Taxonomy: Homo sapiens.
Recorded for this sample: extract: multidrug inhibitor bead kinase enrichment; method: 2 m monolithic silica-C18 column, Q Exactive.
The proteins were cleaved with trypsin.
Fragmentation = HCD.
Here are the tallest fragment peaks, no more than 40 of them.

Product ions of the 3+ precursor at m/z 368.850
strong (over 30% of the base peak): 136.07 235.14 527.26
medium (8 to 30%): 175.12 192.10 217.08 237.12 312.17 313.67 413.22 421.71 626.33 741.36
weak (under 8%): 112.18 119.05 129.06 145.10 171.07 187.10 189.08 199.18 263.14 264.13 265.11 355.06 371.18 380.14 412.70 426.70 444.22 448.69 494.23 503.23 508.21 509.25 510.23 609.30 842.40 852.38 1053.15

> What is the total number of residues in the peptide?
Length: 9 residues.

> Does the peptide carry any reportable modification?
No, there is none to report.

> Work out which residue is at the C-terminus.
Arginine, symbol R.

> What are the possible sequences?
VYTDVNTHR
Confidence: almost certain

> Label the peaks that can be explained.
| m/z | ion |
|---|---|
| 136.07 | Y immonium |
| 175.12 | y1+ |
| 189.08 | TD-CO internal |
| 217.08 | TD internal |
| 235.14 | a2+ |
| 237.12 | YT-CO internal |
| 263.14 | b2+ |
| 264.13 | y4++ |
| 265.11 | YT internal |
| 312.17 | y2+ |
| 313.67 | y5++ |
| 371.18 | y6++ |
| 380.14 | YTD internal |
| 412.70 | y7-H2O++ |
| 413.22 | y3+ |
| 421.71 | y7++ |
| 494.23 | y8-H2O++ |
| 503.23 | y8++ |
| 509.25 | y4-H2O+ |
| 510.23 | y4-NH3+ |
| 527.26 | y4+ |
| 609.30 | y5-NH3+ |
| 626.33 | y5+ |
| 741.36 | y6+ |
| 842.40 | y7+ |

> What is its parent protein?
Casein kinase II subunit alpha (CSNK2A1, P68400), residues 11 to 19 (other genes whose proteins hold it: 1).

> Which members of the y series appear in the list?
y1, y2, y3, y4, y5, y6, y7 and y8.

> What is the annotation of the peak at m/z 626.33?
m/z 626.33 = y5+; the last 5 residues (VNTHR), charge 1+.